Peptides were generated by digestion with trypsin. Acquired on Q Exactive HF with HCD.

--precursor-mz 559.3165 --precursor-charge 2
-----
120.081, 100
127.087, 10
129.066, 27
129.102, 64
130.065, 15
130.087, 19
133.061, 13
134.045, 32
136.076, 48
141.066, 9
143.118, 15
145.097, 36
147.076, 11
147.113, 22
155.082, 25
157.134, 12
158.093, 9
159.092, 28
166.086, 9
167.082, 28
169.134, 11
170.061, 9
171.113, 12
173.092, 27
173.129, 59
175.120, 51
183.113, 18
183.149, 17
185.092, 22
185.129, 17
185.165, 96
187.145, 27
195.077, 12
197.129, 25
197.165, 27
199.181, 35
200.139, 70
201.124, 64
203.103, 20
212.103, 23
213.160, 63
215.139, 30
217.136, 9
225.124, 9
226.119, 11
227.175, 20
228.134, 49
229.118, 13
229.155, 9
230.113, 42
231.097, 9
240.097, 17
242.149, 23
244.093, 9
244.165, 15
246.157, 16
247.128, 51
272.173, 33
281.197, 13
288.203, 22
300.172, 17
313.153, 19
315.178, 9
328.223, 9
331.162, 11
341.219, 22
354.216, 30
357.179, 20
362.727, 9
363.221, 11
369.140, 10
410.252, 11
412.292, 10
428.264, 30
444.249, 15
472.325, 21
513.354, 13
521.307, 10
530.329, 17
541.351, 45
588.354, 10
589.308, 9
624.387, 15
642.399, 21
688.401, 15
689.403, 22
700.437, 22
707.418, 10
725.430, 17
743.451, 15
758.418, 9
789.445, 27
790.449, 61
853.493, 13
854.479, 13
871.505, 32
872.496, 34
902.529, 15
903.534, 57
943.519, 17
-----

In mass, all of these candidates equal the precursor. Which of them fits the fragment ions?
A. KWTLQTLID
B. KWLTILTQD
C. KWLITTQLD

Choice C, KWLITTQLD.

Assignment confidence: firm, 99%
Peaks accounted for: [(134.045, "y1"), (159.092, "imm W"), (229.118, "y2-H2O"), (247.128, "y2"), (315.178, "b2"), (357.179, "y3-H2O"), (363.221, "b6-H2O++"), (410.252, "b3-H2O"), (428.264, "b3"), (513.354, "a4"), (541.351, "b4"), (624.387, "b5-H2O"), (642.399, "b5"), (725.430, "b6-H2O"), (743.451, "b6"), (853.493, "b7-H2O"), (854.479, "b7-NH3"), (871.505, "b7")]